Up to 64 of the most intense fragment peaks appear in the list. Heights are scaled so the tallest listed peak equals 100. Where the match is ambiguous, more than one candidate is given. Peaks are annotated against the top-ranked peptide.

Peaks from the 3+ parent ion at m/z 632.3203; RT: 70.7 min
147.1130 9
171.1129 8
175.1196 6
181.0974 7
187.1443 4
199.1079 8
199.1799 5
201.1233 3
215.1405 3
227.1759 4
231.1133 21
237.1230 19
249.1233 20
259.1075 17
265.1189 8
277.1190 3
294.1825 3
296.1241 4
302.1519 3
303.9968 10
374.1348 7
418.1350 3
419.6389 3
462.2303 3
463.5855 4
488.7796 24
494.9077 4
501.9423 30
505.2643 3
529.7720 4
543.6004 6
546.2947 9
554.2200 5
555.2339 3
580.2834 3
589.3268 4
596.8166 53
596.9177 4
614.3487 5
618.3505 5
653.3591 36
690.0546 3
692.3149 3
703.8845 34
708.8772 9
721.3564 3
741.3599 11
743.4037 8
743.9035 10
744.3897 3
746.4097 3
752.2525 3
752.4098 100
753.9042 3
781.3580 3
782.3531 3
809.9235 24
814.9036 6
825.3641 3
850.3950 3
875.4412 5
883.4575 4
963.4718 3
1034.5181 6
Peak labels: 171.11 [int PT-CO] | 175.12 [y1] | 181.10 [int PT-H2O] | 187.14 [int TI-CO] | 199.11 [int PT] | 201.12 [int SL] | 215.14 [int TI] | 249.12 [a2] | 259.11 [b2-H2O] | 277.12 [b2] | 374.13 [b3-H2O] | 488.78 [y9^2+] | 501.94 [y14^3+] | 546.29 [y10^2+] | 596.82 [y11^2+] | 653.36 [y12^2+] | 703.88 [y13^2+] | 743.40 [y14-H2O^2+] | 743.90 [y14-NH3^2+] | 752.41 [y14^2+] | 809.92 [y15^2+] | 883.46 [y16^2+]
Sequences that fit: {"EFDPTITDASLSLSSRR": "very high, 99%"}
Modifications: none
Calculated mass: 1893.9432 Da
Explained intensity: 66%
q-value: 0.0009
Neutral mass: 1893.939 Da

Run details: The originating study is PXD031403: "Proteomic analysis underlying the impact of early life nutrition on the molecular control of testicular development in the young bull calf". Biological source: Bos taurus. Conditions of this sample: material: testes parenchyma. The enzyme used for digestion was trypsin. The peptide ions were fragmented by HCD; the mass spectrometer was Q Exactive.